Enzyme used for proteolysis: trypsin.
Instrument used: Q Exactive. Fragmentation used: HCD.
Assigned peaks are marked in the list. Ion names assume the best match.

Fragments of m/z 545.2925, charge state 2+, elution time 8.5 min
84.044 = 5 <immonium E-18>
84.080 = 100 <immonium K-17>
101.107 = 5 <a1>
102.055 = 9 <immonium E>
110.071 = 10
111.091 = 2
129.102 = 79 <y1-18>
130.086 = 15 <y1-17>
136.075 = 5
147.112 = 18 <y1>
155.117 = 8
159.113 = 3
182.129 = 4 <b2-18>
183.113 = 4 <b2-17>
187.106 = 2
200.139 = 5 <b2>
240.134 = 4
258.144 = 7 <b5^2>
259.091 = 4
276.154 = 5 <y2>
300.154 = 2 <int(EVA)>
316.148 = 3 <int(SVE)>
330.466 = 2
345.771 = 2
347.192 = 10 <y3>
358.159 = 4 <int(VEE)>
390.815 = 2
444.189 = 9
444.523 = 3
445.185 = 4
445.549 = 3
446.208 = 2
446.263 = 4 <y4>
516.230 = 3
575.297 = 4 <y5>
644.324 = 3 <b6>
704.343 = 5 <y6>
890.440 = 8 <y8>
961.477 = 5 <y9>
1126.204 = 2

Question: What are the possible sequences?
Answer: KASVEEVAEK
P(correct): 99%

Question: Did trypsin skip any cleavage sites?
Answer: Missed sites: 1, after K1.